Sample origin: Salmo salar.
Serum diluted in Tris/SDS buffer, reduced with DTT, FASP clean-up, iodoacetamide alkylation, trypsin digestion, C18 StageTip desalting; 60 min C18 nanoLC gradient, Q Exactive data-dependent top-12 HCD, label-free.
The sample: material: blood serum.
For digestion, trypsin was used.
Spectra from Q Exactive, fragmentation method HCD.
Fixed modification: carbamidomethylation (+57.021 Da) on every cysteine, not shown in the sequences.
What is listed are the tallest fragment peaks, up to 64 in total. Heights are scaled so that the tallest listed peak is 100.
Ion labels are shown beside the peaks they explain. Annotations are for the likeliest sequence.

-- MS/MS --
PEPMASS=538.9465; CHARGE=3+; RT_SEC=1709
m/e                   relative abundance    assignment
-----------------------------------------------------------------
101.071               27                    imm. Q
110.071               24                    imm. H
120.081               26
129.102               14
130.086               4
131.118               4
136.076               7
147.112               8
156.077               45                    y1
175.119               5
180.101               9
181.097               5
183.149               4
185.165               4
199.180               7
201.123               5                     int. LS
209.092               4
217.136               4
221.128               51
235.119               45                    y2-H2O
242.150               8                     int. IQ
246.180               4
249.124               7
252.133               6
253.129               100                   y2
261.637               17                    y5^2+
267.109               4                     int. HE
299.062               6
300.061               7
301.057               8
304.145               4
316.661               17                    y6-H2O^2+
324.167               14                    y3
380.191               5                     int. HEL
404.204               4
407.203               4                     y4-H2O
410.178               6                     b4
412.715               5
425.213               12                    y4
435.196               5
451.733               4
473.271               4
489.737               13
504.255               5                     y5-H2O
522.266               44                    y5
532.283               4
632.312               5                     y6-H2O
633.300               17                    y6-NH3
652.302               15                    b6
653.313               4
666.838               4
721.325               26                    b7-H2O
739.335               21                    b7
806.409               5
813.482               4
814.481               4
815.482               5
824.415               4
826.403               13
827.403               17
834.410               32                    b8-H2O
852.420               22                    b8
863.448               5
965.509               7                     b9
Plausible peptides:
1) SGQHELSLIQPTAPH 99%
Elemental formula: C70H111N21O23 | Intensity explained: 64% | Cleavages seen: 10 of 14 | Measured neutral mass: 1613.818 Da | Peptide ends: one end was not made by the enzyme | Stretches of unproven order: S1-H4, E5-L6